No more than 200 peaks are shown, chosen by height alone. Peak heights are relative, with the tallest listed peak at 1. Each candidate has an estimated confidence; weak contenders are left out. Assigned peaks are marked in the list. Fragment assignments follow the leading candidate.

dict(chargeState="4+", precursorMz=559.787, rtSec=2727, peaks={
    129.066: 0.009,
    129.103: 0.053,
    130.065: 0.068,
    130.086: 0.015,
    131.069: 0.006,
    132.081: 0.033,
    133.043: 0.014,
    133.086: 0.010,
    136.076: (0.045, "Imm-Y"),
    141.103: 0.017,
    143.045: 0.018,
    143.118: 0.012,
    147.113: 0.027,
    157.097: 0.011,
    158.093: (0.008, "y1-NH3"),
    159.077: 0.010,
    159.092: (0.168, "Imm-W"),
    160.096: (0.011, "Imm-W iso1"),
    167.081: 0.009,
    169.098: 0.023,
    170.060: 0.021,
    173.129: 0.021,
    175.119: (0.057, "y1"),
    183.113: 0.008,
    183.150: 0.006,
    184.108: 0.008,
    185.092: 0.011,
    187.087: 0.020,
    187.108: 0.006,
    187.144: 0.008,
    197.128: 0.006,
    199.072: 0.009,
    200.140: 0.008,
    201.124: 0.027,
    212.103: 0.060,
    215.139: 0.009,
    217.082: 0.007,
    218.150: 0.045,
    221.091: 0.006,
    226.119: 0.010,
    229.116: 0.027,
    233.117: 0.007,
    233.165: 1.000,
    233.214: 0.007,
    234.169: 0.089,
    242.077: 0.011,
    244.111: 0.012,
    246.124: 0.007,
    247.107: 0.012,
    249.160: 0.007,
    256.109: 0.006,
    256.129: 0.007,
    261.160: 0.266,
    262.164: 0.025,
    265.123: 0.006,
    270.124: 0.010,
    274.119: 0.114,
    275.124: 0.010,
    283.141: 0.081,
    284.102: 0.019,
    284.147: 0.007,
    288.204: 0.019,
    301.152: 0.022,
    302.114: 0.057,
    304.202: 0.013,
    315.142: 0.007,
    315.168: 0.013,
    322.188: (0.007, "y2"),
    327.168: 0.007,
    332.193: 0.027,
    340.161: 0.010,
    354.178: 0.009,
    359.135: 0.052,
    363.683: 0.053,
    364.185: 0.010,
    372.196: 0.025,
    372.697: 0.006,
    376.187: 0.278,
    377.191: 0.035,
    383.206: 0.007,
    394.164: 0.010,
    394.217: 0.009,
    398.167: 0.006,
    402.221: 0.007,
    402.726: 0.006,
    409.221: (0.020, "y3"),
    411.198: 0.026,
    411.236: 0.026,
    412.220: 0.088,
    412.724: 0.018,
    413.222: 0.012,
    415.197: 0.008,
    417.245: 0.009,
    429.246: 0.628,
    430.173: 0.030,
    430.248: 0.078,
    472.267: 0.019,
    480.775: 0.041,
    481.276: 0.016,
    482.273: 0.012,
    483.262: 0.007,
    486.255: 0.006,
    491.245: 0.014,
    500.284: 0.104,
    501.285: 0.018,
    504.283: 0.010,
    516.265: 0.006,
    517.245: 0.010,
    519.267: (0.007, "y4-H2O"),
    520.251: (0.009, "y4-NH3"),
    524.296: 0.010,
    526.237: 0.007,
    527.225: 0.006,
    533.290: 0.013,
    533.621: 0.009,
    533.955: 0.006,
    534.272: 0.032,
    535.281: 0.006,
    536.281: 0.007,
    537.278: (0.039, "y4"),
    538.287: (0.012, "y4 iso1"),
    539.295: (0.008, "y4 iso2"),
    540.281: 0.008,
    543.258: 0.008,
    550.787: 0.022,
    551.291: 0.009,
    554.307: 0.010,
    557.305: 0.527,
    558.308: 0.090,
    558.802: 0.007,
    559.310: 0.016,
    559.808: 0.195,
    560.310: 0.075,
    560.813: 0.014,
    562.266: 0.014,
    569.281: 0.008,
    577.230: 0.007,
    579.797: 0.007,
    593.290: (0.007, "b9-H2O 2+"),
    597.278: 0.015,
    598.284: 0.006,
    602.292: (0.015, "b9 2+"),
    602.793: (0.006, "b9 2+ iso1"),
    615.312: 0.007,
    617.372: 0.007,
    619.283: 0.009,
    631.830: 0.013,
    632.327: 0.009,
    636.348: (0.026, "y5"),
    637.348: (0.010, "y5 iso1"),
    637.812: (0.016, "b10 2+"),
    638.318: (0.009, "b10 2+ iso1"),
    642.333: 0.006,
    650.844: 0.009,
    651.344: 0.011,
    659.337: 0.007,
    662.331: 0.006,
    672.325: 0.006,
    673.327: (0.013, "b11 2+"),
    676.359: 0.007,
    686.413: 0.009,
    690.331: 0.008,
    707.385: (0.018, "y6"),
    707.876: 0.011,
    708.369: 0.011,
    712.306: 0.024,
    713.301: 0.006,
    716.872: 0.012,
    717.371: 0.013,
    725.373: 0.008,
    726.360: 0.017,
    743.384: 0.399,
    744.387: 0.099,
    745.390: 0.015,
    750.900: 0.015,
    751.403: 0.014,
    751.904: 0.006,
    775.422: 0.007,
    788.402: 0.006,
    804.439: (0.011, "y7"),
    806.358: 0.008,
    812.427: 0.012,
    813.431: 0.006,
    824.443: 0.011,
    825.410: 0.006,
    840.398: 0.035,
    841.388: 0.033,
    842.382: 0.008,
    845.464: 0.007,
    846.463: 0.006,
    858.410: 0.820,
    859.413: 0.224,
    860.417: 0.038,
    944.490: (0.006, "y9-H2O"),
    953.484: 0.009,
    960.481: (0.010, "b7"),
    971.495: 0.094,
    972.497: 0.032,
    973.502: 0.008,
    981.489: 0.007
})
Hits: {"EYRK(+58.01)PIDWGAASPAVQSFR": "35%"}
Neutral mass: 2235.119 Da

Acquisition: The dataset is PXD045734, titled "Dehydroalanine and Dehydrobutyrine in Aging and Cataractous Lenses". Species sampled: Homo sapiens. Experimental condition: material: lens fiber cells; extract: urea-insoluble fraction; lens region: outer nucleus. Peptides were produced with trypsin as the protease. MS/MS on Q Exactive, fragmentation by HCD.